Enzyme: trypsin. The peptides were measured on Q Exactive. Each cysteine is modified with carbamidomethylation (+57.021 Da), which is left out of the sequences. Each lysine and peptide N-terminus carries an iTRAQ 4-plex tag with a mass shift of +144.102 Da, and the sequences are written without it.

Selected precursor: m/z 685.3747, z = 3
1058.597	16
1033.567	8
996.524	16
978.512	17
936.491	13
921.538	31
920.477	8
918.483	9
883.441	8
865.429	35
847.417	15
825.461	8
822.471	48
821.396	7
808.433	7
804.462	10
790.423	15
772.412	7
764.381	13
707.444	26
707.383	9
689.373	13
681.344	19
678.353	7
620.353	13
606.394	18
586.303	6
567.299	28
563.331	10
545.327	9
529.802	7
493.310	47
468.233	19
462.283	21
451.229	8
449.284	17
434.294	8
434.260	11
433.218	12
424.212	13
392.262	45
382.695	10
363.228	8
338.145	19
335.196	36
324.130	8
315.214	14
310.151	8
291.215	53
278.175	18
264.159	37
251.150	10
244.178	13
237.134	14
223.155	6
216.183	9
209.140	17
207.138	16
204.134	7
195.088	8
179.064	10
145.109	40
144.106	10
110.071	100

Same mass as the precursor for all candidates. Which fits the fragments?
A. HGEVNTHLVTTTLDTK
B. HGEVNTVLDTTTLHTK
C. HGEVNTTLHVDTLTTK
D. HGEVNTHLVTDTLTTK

C

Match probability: 0.99
Annotation:
291.215	y1
392.262	y2
493.310	y3
606.394	y4
707.444	y5
822.471	y6
921.538	y7
1058.597	y8
529.802	y8++
468.233	b3
567.299	b4
681.344	b5
883.441	b7
996.524	b8
804.462	y6-H2O
764.381	b6-H2O
382.695	b6-H2O++
865.429	b7-H2O
433.218	b7-H2O++
978.512	b8-H2O
209.140	int. HV-CO
223.155	int. LH-CO
237.134	int. HV
251.150	int. LH
110.071	Imm-H
145.109	tag ion